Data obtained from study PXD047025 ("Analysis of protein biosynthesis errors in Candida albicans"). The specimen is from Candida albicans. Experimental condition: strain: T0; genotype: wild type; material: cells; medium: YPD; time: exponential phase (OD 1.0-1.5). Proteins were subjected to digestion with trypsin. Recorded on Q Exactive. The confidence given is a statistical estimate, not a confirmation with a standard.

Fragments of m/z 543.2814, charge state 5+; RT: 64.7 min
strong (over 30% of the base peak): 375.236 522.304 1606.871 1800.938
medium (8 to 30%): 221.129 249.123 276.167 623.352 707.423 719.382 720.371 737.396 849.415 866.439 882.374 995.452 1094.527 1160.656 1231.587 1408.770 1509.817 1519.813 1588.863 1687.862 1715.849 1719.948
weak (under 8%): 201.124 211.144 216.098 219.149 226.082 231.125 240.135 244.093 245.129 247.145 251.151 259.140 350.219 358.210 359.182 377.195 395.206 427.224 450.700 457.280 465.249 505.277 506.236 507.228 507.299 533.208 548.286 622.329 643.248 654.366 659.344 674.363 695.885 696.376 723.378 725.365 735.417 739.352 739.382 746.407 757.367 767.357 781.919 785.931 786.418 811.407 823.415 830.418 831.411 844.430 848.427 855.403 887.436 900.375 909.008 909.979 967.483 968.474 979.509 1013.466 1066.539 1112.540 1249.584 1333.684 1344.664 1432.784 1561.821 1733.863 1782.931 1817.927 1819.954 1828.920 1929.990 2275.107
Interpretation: EKHEGGFDLVHIKD[Carbamidomethyl]ALENTFVTR [low]; or EKHEGGFDLVHIK[Carbamidomethyl]DALENTFVTR [very low]; or EKHEGGFDLVH[Carbamidomethyl]IKDALENTFVTR [very low]
Too few site-determining ions to place the modification firmly.
Ions assigned, assuming the first: 276.167 y2 | 375.236 y3 | 522.304 y4 | 623.352 y5 | 737.396 y6 | 866.439 y7 | 979.509 y8 | 395.206 b3 | 900.375 b8 | 450.700 b8 2+ | 1013.466 b9 | 1112.540 b10 | 1249.584 b11 | 1733.863 b15 | 659.344 b17 3+ | 259.140 y2-NH3 | 358.210 y3-NH3 | 505.277 y4-NH3 | 719.382 y6-H2O | 720.371 y6-NH3 | 848.427 y7-H2O | 849.415 y7-NH3 | 1333.684 y11-NH3 | 240.135 b2-H2O | 377.195 b3-H2O | 506.236 b4-H2O | 767.357 b7-H2O | 882.374 b8-H2O | 995.452 b9-H2O | 1094.527 b10-H2O | 1231.587 b11-H2O | 1344.664 b12-H2O | 823.415 b14-NH3 2+ | 1715.849 b15-H2O | 1828.920 b16-H2O | 201.124 internal VT | 216.098 internal NT | 219.149 internal FV-CO | 221.129 internal TF-CO | 244.093 internal D[Carbamidomethyl]A | 247.145 internal FV | 249.123 internal TF | 251.151 internal HI | 350.219 internal LVH | 465.249 internal DLVH